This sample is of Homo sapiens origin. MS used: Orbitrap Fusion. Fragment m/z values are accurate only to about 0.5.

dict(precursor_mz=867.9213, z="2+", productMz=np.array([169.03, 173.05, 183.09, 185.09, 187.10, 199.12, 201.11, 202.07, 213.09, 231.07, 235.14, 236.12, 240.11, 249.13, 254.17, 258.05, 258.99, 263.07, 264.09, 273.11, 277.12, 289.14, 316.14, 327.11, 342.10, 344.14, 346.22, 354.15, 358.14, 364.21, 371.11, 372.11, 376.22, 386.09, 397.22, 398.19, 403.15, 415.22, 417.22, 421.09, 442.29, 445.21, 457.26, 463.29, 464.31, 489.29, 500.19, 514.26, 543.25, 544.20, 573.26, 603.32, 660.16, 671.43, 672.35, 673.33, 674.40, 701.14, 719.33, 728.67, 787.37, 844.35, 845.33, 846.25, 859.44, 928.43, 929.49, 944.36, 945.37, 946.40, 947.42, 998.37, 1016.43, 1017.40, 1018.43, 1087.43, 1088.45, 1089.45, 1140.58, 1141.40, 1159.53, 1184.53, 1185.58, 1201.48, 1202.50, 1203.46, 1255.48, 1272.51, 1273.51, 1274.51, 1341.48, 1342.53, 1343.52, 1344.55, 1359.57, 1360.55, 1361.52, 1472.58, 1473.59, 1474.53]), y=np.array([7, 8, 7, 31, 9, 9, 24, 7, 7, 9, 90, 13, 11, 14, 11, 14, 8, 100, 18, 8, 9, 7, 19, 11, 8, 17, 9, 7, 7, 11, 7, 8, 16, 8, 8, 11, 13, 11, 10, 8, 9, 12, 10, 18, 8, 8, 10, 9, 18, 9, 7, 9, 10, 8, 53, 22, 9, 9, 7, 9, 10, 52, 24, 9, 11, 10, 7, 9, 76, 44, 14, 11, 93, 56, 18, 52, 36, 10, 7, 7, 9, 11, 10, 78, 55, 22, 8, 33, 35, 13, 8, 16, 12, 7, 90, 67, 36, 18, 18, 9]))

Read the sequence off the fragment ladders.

The precursor sits at m/z 867.9213 with charge 2+, so the neutral mass is 1733.828 Da.

The y ladder begins at 19.018 (water plus a proton) and is read from the C-terminus:
y? 185.09: +166.07 = a gap (residues unknown)
y? 316.14: +131.05 = M
y? 415.22: +99.08 = V
y? 543.25: +128.03 = K/Q
y? 672.35: +129.10 = E
y? 787.37: +115.02 = D
y? 844.35: +56.98 = G
y? 945.37: +101.02 = T
y? 1016.43: +71.06 = A
y? 1087.43: +71.00 = A
y? 1201.48: +114.05 = N
y? 1272.51: +71.03 = A
y? 1359.57: +87.06 = S
y? 1472.58: +113.01 = L/I
Delta (MH+ - last y): 262.26 = a gap consistent with D + F, or D + M(+15.99), or M + M, or V + Y

b ions read from the N-terminal end; the starting point is a proton (1.007):
b2 263.07: +262.06 = a gap consistent with D + F, or D + M(+15.99), or M + M, or V + Y
b3 376.22: +113.15 = L/I
b4 463.29: +87.07 = S
b? 719.33: +256.04 = possibly K/Q + K/Q

Partial sequence: <gap 262.06>LSANAATGDE(K/Q)VM<gap 166.07>. Each L may be isoleucine.

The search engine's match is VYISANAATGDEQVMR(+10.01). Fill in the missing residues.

VY weighs 262.132, for the gap of 262.06.
R(+10.01) weighs 166.109, for the gap of 166.07.
Whole peptide: calculated 1733.828 Da, measured 1733.828.

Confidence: almost certain, 99%
What each peak is:
263.07	b2
1016.43	y9
1359.57	y13
235.14	a2
1201.48	y11
945.37	y8
1360.55	y13 13C
1017.40	y9 13C
1202.50	y11 13C
672.35	y5
844.35	y7
1087.43	y10
946.40	y8 13C
1088.45	y10 13C
1272.51	y12
185.09	y1
845.33	y7 13C
673.33	y5 13C
316.14	y2
1473.59	y14 13C
463.29	b4
1472.58	y14
543.25	y4
376.22	b3
1342.53	y13-NH3
445.21	b4-H2O
1343.52	y13-NH3 13C
998.37	y9-H2O
415.22	y3
398.19	y3-NH3
787.37	y6
397.22	y3-H2O
671.43	y13-H2O++
1255.48	y12-NH3
358.14	b3-H2O
719.33	b7